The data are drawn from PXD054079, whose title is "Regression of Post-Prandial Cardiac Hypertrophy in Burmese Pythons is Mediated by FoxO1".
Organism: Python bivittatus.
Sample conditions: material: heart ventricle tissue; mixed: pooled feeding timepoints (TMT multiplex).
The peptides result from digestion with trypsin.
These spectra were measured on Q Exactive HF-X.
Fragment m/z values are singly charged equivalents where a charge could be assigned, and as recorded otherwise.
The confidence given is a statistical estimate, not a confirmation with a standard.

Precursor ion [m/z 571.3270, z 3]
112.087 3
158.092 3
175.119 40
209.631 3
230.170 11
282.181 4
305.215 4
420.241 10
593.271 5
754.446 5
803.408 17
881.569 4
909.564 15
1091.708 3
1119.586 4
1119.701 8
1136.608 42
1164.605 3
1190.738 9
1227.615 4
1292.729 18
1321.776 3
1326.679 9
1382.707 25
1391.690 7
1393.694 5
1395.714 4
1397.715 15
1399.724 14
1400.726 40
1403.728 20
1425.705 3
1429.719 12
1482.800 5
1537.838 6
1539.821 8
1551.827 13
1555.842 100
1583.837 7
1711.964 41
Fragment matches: 112.09 is R-NH3 immonium, 158.09 is y1-NH3, 175.12 is y1, 282.18 is internal-PLA, 305.22 is cleaved tag, 420.24 is b1, 593.27 is y5, 803.41 is y7, 881.57 is a3, 909.56 is b3, 1091.71 is a5, 1119.70 is b5, 1190.74 is b6, 1292.73 is y9, 1321.78 is b7, 1711.96 is precursor
Likeliest peptide: (tmtpro)-DGK(tmtpro)PLAMTDR (prob. 0.99)
Error: +0.5 ppm
Intensity explained: 34%
Cleavages seen: 6 of 9
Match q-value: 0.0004
Protein match: Titin (TTN, A0A9F5I8Y1)
Location: 2634-2643
Protein's organism: Python bivittatus
Precursor neutral mass: 1710.959 Da
Stretches of unproven order: G2-K3, P4-L5, T8-D9